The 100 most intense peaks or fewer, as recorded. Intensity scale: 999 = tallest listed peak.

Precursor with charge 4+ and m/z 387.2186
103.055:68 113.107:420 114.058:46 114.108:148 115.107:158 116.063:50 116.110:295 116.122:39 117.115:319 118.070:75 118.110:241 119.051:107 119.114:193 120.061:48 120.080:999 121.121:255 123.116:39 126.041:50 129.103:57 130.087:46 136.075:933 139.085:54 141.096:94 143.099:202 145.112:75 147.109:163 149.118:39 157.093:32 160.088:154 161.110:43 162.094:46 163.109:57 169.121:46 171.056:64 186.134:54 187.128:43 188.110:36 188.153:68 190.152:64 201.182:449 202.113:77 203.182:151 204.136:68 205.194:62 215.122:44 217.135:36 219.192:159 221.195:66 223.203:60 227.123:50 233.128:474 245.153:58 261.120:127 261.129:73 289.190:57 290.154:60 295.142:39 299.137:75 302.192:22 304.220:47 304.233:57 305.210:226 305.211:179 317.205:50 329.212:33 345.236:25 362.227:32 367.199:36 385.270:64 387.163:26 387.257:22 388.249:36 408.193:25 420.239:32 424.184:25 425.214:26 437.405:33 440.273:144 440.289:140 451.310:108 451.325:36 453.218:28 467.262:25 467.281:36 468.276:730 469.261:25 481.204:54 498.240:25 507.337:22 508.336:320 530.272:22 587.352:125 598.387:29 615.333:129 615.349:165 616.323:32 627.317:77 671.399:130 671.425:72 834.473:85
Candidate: [iTRAQ8plex]-YFPYYGK[iTRAQ8plex] (confident)
Chemical formula: C63[13C]14H108N14[15N]2O17; Backbone bonds with an ion: 6 of 6; Precursor neutral mass: 1544.845 Da; Order taken from the database: none
Peak identities: 136.08 (Y immonium), 468.28 (b1), 113.11 (reporter ion), 508.34 (y2), 117.12 (reporter ion), 116.11 (reporter ion), 121.12 (reporter ion), 118.11 (reporter ion), 119.11 (reporter ion), 305.21 (cleaved tag), 615.35 (b2), 115.11 (reporter ion), 114.11 (reporter ion), 440.29 (a1), 671.40 (y3), 587.35 (a2), 834.47 (y4), 116.12 (reporter ion), 451.33 (y1), 408.19 (int FPY)

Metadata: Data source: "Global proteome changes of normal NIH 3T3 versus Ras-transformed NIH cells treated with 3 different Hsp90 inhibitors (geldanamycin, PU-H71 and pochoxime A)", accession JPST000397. Taxonomy: Mus musculus. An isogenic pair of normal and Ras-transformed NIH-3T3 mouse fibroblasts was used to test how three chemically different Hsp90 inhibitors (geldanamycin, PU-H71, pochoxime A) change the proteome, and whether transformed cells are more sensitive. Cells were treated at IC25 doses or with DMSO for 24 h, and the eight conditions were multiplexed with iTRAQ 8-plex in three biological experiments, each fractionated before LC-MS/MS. Conditions of this sample: material: cultured fibroblast cells; time: 24 h treatment; medium: DMEM with 10% fetal bovine serum; mixed in run: normal NIH-3T3 and Ras-transformed NIH-3T3 cells treated with vehicle (DMSO), geldanamycin, PU-H71 or pochoxime A. The proteins had been digested by trypsin. For these measurements the instrument was TripleTOF 5600.